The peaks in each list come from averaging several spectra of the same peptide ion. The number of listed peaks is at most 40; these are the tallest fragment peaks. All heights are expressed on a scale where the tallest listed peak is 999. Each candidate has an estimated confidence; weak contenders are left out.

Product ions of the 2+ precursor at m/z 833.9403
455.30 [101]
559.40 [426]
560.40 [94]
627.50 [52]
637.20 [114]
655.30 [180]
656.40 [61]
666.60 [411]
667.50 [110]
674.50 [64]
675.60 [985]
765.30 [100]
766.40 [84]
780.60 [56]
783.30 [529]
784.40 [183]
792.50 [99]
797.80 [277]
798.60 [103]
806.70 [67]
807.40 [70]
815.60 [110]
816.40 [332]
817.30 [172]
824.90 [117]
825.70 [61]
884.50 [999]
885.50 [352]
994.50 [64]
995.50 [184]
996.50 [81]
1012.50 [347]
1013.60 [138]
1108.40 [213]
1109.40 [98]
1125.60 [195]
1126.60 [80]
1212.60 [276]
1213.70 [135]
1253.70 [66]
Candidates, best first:
1. WMHSLQPLDGLITR (0.99)
Mods: none
Molecular formula: C75H119N21O20S
Matched intensity: 74%
Bond coverage: 7 of 13
Organism: Rattus norvegicus
Fragment assignments: b3 455.30, y5 559.40, y5 isotope 560.40, b5-18 637.20, b5 655.30, y6 674.50, y12^2+ 675.60, b6-18 765.30, b6 783.30, b6 isotope 784.40, prec-18^2+ 824.90, y8 884.50, y8 isotope 885.50, y9-18 994.50, y9-17 995.50, y9-17 isotope 996.50, y9 1012.50, y9 isotope 1013.60, b9 1108.40, b9 isotope 1109.40, y10 1125.60, y10 isotope 1126.60, y11 1212.60, y11 isotope 1213.70

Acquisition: organism=Rattus norvegicus. Fragmentation used: CID. Fragment masses are of low resolution, good to about 0.5 m/z.